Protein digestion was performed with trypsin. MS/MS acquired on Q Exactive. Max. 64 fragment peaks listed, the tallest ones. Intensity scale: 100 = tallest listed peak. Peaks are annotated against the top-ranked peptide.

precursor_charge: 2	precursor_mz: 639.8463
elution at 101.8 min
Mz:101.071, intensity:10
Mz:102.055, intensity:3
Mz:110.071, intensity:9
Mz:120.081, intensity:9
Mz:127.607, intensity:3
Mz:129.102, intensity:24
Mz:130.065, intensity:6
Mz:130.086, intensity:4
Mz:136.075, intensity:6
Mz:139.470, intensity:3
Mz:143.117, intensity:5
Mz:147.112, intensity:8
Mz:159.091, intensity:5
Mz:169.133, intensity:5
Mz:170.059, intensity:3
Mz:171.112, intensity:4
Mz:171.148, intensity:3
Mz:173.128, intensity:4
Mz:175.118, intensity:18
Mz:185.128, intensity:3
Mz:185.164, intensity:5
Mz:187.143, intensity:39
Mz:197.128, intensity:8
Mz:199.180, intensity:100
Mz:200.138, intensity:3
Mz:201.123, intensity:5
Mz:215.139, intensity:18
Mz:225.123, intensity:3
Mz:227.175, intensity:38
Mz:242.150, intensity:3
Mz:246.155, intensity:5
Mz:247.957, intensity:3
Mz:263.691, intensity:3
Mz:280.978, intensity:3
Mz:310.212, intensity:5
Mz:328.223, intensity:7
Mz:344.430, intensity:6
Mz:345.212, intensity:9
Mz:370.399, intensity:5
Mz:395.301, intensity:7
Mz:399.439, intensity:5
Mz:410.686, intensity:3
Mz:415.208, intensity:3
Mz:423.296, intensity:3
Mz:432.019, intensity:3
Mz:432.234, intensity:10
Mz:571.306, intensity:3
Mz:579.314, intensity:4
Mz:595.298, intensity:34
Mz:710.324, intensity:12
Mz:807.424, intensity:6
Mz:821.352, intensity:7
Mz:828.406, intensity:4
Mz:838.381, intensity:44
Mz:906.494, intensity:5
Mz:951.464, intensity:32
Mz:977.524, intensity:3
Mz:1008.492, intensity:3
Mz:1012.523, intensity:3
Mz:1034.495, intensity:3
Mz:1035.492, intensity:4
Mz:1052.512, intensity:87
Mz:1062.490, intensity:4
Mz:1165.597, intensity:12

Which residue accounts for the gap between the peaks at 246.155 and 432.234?
Difference 186.079, in line with tryptophan (W) (residue mass 186.079).

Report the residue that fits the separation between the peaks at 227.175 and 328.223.
The separation is 101.048, consistent with threonine (T) at residue mass 101.048.

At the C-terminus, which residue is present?
Arginine (R).

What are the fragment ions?
175.118 y1
246.155 y2
432.234 y3
595.298 y4
710.324 y5
838.381 y6
951.464 y7
1052.512 y8
1165.597 y9
227.175 b2
328.223 b3
415.208 y3-NH3
821.352 y6-NH3
410.686 y6-H2O++
1034.495 y8-H2O
1035.492 y8-NH3
310.212 b3-H2O
423.296 b4-H2O
199.180 a2
187.143 int. LT-CO
197.128 int. LT-H2O
215.139 int. LT
242.150 int. LQ
101.071 Imm-Q
136.075 Imm-Y
159.091 Imm-W

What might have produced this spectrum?
1. ILTLQDYWAR (secure)

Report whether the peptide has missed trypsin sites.
No missed sites.

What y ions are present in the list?
y1, y2, y3, y4, y5, y6, y7, y8 and y9.

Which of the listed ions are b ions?
b2 and b3.